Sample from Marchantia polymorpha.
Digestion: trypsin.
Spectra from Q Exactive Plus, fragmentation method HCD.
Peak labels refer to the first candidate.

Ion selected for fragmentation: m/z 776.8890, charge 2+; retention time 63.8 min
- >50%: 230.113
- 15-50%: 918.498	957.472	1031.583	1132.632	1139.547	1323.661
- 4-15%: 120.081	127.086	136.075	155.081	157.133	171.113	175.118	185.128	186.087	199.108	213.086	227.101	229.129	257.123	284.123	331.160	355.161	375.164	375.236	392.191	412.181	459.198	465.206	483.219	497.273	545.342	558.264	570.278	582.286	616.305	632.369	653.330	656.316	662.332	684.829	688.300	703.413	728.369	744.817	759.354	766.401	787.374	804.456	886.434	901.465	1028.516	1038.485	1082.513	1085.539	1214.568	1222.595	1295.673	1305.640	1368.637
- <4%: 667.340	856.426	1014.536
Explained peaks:
int GP-CO 127.09
immonium Y 136.08
int GP 155.08
a2 157.13
int AV 171.11
b2 185.13
int TP 199.11
y2-NH3 213.09
int PE 227.10
y2 230.11
int GPE 284.12
y3 331.16
int AGPE 355.16
int GHYT 459.20
b14-H2O++ 653.33
y13++ 656.32
b14++ 662.33
b8 667.34
y14++ 684.83
y6 688.30
b9 766.40
y7 787.37
y8 886.43
y9 957.47
y10 1028.52
y11 1085.54
y12 1214.57
b13 1222.60
a14 1295.67
b14-H2O 1305.64
b14 1323.66
y14 1368.64
Candidate sequences:
1. IAGPEGAAVVGHYTPN | 0.99
PTMs: none; Monoisotopic mass: 1551.7682 Da; Mass error: -3.0 ppm; Share of listed intensity explained: 56%; Cleavages seen: 11 of 15; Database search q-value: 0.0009; From protein: NmrA-like domain-containing protein (AXG93_1487s1260, A0A176WN54); Protein positions: 253-268; Protein's organism: Marchantia polymorpha; Termini: one end was not made by the enzyme